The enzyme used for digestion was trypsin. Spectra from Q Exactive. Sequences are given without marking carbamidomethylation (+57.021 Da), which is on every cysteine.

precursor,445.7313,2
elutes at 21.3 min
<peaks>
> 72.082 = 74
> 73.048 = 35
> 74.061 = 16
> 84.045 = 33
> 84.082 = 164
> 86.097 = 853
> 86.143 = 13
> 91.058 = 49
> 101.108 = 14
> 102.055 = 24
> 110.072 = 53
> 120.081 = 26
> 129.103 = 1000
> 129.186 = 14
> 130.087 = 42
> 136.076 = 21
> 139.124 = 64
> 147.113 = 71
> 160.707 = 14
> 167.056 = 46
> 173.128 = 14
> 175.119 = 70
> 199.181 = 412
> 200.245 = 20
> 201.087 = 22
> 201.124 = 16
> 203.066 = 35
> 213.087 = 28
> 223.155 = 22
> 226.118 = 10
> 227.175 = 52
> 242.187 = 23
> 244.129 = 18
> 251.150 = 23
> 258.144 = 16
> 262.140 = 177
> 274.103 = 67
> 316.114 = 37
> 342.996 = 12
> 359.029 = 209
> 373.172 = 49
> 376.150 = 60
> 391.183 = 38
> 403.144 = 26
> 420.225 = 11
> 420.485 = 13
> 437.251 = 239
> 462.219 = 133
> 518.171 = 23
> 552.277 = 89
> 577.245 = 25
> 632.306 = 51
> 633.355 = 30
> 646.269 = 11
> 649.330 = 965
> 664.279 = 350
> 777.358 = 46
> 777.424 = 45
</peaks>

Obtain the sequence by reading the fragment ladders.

Neutral mass 889.448 Da (precursor m/z 445.7313, 2+).

The y ions, taken from the C-terminus, build up from water plus a proton (19.018):
y1 147.113: +128.095 = K
y2 262.140: +115.027 = D
y3 391.183: +129.043 = E
y4 462.219: +71.036 = A
y5 577.245: +115.026 = D
y6 664.279: +87.034 = S
y7 777.358: +113.079 = L/I
MH+ exceeds the last y ion by 113.10, corresponding to L/I

LISDAEDK, calculated mass 889.439 Da, is the peptide that was matched. Telling L from I takes more than these masses.

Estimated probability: 0.90
Peak annotations:
129.103 → y1-H2O
86.097 → imm(L/I)
199.181 → a2
664.279 → y6
262.140 → y2
84.082 → imm(K-NH3)
462.219 → y4
147.113 → y1
274.103 → int SDA
227.175 → b2
373.172 → y3-H2O
777.358 → y7
130.087 → y1-NH3
391.183 → y3
316.114 → int DAE
84.045 → imm(E-H2O)
403.144 → int SDAE
577.245 → y5
102.055 → imm(E)
244.129 → y2-H2O
101.108 → imm(K)
646.269 → y6-H2O